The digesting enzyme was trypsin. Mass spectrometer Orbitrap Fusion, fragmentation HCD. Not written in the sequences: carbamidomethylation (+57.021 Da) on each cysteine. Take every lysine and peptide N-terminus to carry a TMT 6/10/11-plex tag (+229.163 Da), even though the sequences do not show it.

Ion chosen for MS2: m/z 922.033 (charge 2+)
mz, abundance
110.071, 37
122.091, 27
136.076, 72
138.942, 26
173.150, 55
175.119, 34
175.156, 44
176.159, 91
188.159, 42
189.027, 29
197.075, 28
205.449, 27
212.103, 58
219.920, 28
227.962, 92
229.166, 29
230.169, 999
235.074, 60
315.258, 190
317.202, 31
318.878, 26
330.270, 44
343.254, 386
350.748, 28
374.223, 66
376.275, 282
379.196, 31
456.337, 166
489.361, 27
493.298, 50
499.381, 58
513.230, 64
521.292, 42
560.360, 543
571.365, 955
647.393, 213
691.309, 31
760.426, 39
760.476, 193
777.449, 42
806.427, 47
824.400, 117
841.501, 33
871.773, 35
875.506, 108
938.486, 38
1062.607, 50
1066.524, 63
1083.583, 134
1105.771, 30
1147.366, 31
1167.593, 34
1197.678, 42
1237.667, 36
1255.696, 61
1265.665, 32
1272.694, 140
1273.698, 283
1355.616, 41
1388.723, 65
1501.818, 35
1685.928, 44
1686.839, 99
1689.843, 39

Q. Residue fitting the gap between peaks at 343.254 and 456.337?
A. The step is 113.083; leucine or isoleucine (L/I) has residue mass 113.084 and matches it.

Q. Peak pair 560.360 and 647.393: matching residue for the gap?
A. Difference 87.033, in line with serine (S) (residue mass 87.032).

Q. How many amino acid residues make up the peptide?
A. Its length is 13 residues.

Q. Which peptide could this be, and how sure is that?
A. LLDPNSVDLSPSK
Match probability: 99%

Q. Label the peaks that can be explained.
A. 212.103 [PN internal] | 230.169 [tag ion] | 315.258 [a1] | 343.254 [b1] | 376.275 [y1] | 456.337 [b2] | 513.230 [PNSVD internal] | 560.360 [y3] | 571.365 [b3] | 647.393 [y4] | 760.476 [y5] | 875.506 [y6] | 1083.583 [b8] | 1272.694 [y10]